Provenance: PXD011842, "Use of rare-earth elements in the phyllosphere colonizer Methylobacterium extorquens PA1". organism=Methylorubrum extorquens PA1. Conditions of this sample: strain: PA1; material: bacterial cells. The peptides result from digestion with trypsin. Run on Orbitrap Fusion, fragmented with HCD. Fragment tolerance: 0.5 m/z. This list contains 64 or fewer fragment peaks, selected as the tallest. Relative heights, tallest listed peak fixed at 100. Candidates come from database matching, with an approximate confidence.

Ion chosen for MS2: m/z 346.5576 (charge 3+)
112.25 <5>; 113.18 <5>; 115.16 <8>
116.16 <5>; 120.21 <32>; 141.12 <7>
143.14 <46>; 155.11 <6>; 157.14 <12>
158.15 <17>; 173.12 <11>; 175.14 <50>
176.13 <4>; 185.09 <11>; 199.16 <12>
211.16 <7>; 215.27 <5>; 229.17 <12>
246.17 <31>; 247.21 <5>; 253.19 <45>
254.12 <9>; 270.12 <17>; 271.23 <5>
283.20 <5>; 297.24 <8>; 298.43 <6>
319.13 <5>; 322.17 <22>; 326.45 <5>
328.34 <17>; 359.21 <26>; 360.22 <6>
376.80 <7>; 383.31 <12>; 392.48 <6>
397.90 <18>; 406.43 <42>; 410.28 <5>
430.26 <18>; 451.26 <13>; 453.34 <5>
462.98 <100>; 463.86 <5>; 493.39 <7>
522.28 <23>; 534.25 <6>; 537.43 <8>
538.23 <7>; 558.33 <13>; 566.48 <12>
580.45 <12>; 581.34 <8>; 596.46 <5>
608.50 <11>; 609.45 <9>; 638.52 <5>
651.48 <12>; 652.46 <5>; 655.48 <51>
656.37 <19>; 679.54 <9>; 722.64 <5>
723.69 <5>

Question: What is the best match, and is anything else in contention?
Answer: LLRPGAAIAR
ID confidence: 0.99
Lower-ranked matches: none in contention

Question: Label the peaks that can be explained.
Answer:
  175.14 y1 +R
  246.17 y2 +A
  359.21 y3 +I
  430.26 y4 +A
  558.33 y6 +GA
  655.48 y7 +P
  328.34 y7^2
  406.43 y8^2 +R
  462.98 y9^2 +L
  383.31 b3 +LLR
  537.43 b5 +PG
  608.50 b6 +A
  679.54 b7 +A
  157.14 y1-H2O
  158.15 y1-NH3
  229.17 y2-NH3
  199.16 a2
  360.22 y3+i
  656.37 y7+i

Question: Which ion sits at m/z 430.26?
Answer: Identity of m/z 430.26: y4 - the last 4 residues (AIAR), charge 1+.

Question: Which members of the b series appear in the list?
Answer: b3, b5, b6 and b7.